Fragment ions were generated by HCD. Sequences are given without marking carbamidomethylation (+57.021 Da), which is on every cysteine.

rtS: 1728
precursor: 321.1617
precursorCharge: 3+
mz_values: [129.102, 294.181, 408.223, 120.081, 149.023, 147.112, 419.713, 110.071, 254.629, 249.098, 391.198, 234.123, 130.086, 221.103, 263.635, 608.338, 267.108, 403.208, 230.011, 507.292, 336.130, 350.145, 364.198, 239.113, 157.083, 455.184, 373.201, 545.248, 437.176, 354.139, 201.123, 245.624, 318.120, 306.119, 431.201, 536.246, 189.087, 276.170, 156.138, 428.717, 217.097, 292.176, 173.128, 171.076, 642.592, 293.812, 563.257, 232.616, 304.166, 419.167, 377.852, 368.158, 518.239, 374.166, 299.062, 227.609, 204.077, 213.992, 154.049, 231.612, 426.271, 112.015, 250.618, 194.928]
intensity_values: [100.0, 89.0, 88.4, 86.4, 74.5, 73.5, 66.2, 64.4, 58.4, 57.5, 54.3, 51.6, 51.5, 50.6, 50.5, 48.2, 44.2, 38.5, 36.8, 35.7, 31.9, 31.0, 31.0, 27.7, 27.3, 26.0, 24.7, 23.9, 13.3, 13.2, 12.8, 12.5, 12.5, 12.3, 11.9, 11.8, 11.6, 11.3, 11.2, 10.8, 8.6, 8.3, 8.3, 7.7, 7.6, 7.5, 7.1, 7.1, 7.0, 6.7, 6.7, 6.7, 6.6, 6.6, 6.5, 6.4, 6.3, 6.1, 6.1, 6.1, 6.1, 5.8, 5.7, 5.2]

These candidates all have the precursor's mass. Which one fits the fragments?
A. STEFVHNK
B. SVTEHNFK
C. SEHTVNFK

(C)
Counting the matched b and y ions gives 2 for A, 3 for B and 8 for C.

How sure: confident
Fragment annotation: y1 at 147.112; y2 at 294.181; y3 at 408.223; y4 at 507.292; y5 at 608.338; y6^2 at 373.201; b3 at 354.139; b4 at 455.184; y1-18 at 129.102; y1-17 at 130.086; y2-18 at 276.170; y3-17 at 391.198; y6-18^2 at 364.198; y7-18^2 at 428.717; b3-18 at 336.130; b4-18 at 437.176; b5-18 at 536.246; a2 at 189.087; int. TV-28 at 173.128; int. TV at 201.123; int. HT-18 at 221.103; int. HT at 239.113; int. EH-18 at 249.098; int. EH at 267.108; int. EHT-18 at 350.145; int. EHT at 368.158; immonium H at 110.071; immonium F at 120.081